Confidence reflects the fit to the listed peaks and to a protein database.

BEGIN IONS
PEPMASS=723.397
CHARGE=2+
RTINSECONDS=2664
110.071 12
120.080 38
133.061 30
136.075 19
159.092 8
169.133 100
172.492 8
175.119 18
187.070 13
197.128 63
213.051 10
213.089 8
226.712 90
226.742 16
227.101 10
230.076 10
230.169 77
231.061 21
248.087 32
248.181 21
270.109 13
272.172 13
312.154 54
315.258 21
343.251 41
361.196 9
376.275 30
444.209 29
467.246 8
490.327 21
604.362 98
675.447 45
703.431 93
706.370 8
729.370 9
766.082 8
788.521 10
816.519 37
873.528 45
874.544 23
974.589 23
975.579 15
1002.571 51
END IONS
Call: (+229.16)-IFNVLGEPVDN, probability 90%
Modified residues: a TMT 6/10/11-plex tag on the N-terminus
Elemental formula: C63[13C]4H105N14[15N]O20
Theoretical neutral mass: 1444.7765 Da
Intensity explained: 76%
Cleavages seen: 9 of 10
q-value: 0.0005
Measured neutral mass: 1444.779 Da
Termini: one end was not made by the enzyme
Interpreted peaks:
169.13 internal-PV-CO
604.36 b3
703.43 b4
230.17 whole tag
197.13 internal-PV
312.15 internal-PVD
1002.57 b7
873.53 b6
675.45 a4
343.25 b1
120.08 immonium F
816.52 b5
248.09 y2
133.06 y1
444.21 y4
874.54 b6 iso1
974.59 a7
231.06 y2-NH3
315.26 a1
490.33 b2
975.58 a7 iso1
187.07 internal-GE
227.10 internal-EP
788.52 a5
230.08 y2-H2O

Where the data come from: The sample was prepared from Arabidopsis thaliana. The sample: material: whole seedlings. The digest was prepared with trypsin. Instrument = Q Exactive; fragmentation = HCD.